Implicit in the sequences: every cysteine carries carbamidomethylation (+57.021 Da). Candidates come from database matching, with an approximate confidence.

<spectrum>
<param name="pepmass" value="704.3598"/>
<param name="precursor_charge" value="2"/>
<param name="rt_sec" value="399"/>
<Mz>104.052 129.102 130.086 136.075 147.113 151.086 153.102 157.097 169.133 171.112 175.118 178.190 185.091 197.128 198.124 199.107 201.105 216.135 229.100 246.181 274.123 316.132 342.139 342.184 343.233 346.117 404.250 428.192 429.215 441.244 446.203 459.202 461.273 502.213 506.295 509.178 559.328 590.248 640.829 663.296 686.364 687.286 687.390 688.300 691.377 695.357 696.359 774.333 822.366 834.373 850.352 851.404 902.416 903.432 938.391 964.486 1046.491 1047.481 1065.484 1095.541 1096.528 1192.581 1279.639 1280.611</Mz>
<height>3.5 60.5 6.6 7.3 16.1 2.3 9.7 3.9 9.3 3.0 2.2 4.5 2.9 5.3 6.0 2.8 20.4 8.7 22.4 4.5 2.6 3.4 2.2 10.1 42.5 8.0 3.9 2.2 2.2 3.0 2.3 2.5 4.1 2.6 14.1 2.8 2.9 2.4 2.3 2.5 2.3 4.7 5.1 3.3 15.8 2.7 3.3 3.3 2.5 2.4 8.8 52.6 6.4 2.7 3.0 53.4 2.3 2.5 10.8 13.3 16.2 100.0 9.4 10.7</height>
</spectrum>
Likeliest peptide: KSPMLCGQYPVK, probability 99%
Modifications: only the fixed ones; Chemical formula: C62H102N16O17S2; Monoisotopic mass: 1406.7050 Da; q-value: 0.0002; Observed mass: 1406.705 Da
Fragment ions: {"imm M": 104.052, "y1-18": 129.102, "y1-17": 130.086, "imm Y": 136.075, "y1": 147.113, "SP-28 internal": 157.097, "PV-28 internal": 169.133, "SP internal": 185.091, "PV internal": 197.128, "b2-18": 198.124, "b2-17": 199.107, "PM-28 internal": 201.105, "b2": 216.135, "PM internal": 229.100, "y2": 246.181, "LC internal": 274.123, "SPM internal": 316.132, "PML internal": 342.184, "y3": 343.233, "CGQ internal": 346.117, "SPML internal": 429.215, "GQYP internal": 446.203, "LCGQ internal": 459.202, "PMLC internal": 502.213, "y4": 506.295, "CGQY internal": 509.178, "y6": 691.377, "parent-18^2": 695.357, "y7-17": 834.373, "y7": 851.404, "b8": 902.416, "y8": 964.486, "b9-18": 1047.481, "b9": 1065.484, "y9": 1095.541, "y10": 1192.581}

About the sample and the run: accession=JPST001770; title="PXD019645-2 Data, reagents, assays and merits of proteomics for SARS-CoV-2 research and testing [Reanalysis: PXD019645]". The proteins underwent trypsin digestion. The measurements were made on Orbitrap Fusion Lumos.